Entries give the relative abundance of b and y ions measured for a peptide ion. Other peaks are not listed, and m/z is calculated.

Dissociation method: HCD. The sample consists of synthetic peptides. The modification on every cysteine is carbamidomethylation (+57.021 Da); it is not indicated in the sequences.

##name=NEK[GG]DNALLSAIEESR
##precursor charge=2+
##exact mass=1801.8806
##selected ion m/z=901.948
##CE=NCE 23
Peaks
175.12(6) y1
244.09(2) b2
262.15(17) y2
391.19(17) y3
486.23(39) b3
520.24(51) y4
601.26(19) b4
633.32(29) y5
642.33(4) b11(2+)
704.36(32) y6
715.30(9) b5
771.38(2) b13(2+)
780.40(76) y13(2+)
786.34(26) b6
791.39(100) y7
844.93(51) y14(2+)
899.42(43) b7
904.47(78) y8
1012.51(50) b8
1017.56(50) y9
1088.59(24) y10
1099.54(14) b9
1170.57(14) b10
1202.64(28) y11
1283.66(24) b11
1317.66(45) y12
1412.70(6) b12
1541.74(6) b13
1559.80(3) y13

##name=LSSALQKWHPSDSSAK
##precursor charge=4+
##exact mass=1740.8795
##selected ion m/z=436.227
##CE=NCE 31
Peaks
147.11(22) y1
201.12(9) b2
218.15(6) y2
305.18(4) y3
346.17(60) y7(2+)
359.19(9) b4
392.21(21) y4
414.70(7) y8(2+)
461.91(11) y12(3+)
479.91(1) b13(3+)
485.58(17) y13(3+)
507.24(10) y5
507.74(7) y9(2+)
508.92(4) b14(3+)
514.60(23) y14(3+)
543.61(39) y15(3+)
571.78(19) y10(2+)
594.27(28) y6
635.81(14) y11(2+)
675.84(2) b12(2+)
691.33(100) y7
692.35(54) y12(2+)
719.36(5) b13(2+)
727.87(26) y13(2+)
771.39(5) y14(2+)
828.38(18) y8
1014.46(12) y9
1142.56(3) y10

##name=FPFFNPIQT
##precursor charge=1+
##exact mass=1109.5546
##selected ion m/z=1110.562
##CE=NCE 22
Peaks
245.13(2) b2
248.12(5) y2
392.20(6) b3
458.26(58) y4
539.27(6) b4
572.30(29) y5
653.31(100) b5
719.37(11) y6
750.36(8) b6
863.45(61) b7
866.44(7) y7
963.49(16) y8
991.50(95) b8

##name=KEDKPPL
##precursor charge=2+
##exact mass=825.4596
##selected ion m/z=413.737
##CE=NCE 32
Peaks
229.15(41) y2
299.66(6) b5(2+)
326.21(100) y3
348.19(3) b6(2+)
373.17(5) b3
454.30(4) y4
501.27(9) b4
569.33(6) y5
598.32(5) b5
698.37(13) y6

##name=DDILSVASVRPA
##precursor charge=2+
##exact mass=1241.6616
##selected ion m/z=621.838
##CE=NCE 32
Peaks
187.11(24) y2
231.06(21) b2
343.21(19) y3
344.15(68) b3
442.28(10) y4
457.23(9) b4
529.31(38) y5
544.26(6) b5
600.35(92) y6
699.41(37) y7
786.45(100) y8
899.53(40) y9
1012.61(1) y10
1056.57(9) b10

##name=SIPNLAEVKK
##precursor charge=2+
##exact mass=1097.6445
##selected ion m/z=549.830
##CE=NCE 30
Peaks
147.11(3) y1
201.12(7) b2
275.21(2) y2
374.28(2) y3
449.77(100) y8(2+)
503.32(2) y4
574.36(6) y5
687.44(7) y6
801.48(7) y7
898.54(37) y8

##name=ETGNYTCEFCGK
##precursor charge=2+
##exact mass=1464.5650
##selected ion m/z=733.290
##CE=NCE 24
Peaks
147.11(3) y1
204.13(22) y2
231.10(10) b2
288.12(2) b3
364.16(28) y3
402.16(6) b4
511.23(21) y4
532.71(6) y8(2+)
565.23(11) b5
589.73(2) y9(2+)
618.24(9) y10(2+)
640.28(17) y5
666.27(3) b6
668.77(8) y11(2+)
800.31(55) y6
901.35(100) y7
1064.42(34) y8
1102.41(2) b9
1178.46(6) y9
1235.48(23) y10